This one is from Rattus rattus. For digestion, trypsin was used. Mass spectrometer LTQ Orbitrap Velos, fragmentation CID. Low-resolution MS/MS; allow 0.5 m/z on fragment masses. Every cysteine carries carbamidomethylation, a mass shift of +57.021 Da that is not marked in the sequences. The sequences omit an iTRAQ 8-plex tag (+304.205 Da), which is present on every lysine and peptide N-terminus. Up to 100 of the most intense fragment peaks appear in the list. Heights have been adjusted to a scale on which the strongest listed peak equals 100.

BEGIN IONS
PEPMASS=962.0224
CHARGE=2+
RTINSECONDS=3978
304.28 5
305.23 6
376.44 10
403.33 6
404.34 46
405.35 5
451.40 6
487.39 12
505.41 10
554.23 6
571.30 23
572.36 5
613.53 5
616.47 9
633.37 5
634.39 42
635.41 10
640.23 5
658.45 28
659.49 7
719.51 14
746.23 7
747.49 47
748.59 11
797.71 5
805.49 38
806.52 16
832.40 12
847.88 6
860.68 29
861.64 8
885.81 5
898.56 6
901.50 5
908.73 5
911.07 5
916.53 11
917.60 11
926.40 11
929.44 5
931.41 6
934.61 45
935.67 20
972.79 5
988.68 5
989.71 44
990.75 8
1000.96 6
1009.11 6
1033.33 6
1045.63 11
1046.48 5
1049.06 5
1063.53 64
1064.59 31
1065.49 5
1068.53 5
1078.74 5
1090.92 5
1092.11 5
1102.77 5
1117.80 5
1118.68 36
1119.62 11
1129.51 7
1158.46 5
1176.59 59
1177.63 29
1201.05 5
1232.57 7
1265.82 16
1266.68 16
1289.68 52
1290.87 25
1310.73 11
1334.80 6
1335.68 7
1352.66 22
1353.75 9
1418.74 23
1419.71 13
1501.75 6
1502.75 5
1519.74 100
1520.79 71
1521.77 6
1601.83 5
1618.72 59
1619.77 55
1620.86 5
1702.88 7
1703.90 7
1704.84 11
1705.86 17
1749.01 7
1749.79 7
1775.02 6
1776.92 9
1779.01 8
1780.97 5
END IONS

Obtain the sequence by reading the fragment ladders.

From precursor m/z 962.0224 and charge 2+, the neutral mass comes to 1922.030 Da.

In the y series, reading runs from the C-terminus and begins at water plus a proton (19.018):
y2 304.28: +285.26 = possibly E + R, or V + W (order not shown)
y(n) 571.30: +267.02 = a stretch of undetermined residues
y(n) 658.45: +87.15 = S
y(n) 805.49: +147.04 = F
y(n) 934.61: +129.12 = E
y(n) 1063.53: +128.92 = E
y(n) 1176.59: +113.06 = L/I
y(n) 1289.68: +113.09 = L/I
y(n) 1418.74: +129.06 = E
y(n) 1519.74: +101.00 = T
The gap from the last y ion to the whole peptide (MH+) is 403.30, which corresponds to V with the terminal +304.21

Reading from the N-terminal end, the b series starts at a proton (1.007):
b1 404.34: +403.33 = V with the terminal +304.21
b2 505.41: +101.07 = T
b3 634.39: +128.98 = E
b4 747.49: +113.10 = L/I
b5 860.68: +113.19 = L/I
b6 989.71: +129.03 = E
b7 1118.68: +128.97 = E
b8 1265.82: +147.14 = F
b9 1352.66: +86.84 = S
b(n) 1749.01: +396.35 = a stretch of undetermined residues
Beyond the last b ion, up to the whole peptide (MH+, less water): 156.02 = R

Between the cleavages of b 1749.01 and y 304.28, by the precursor mass: 129.25 = E

What the steps support is VTELLEEFS[267.02 Da]ER; they leave the rest open. Read L as L or I.

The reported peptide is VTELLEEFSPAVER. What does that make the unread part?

267.02 Da is PAV, whose residues add up to 267.158.
Peptide mass: 1922.030 Da (calculated).

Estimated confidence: confident, 99%
Peak labels:
  304.28 y2
  376.44 a1
  404.34 b1
  405.35 b1 isotope
  487.39 b2-H2O
  505.41 b2
  554.23 y5-NH3
  571.30 y5
  572.36 y5 isotope
  616.47 b3-H2O
  634.39 b3
  635.41 b3 isotope
  658.45 y6
  659.49 y6 isotope
  719.51 a4
  747.49 b4
  748.59 b4 isotope
  805.49 y7
  806.52 y7 isotope
  860.68 b5
  861.64 b5 isotope
  916.53 y8-H2O
  934.61 y8
  935.67 y8 isotope
  989.71 b6
  990.75 b6 isotope
  1063.53 y9
  1064.59 y9 isotope
  1118.68 b7
  1119.62 b7 isotope
  1176.59 y10
  1177.63 y10 isotope
  1265.82 b8
  1266.68 b8 isotope
  1289.68 y11
  1290.87 y11 isotope
  1334.80 b9-H2O
  1352.66 b9
  1353.75 b9 isotope
  1418.74 y12
  1419.71 y12 isotope
  1501.75 y13-H2O
  1519.74 y13
  1601.83 b12-H2O
  1749.01 b13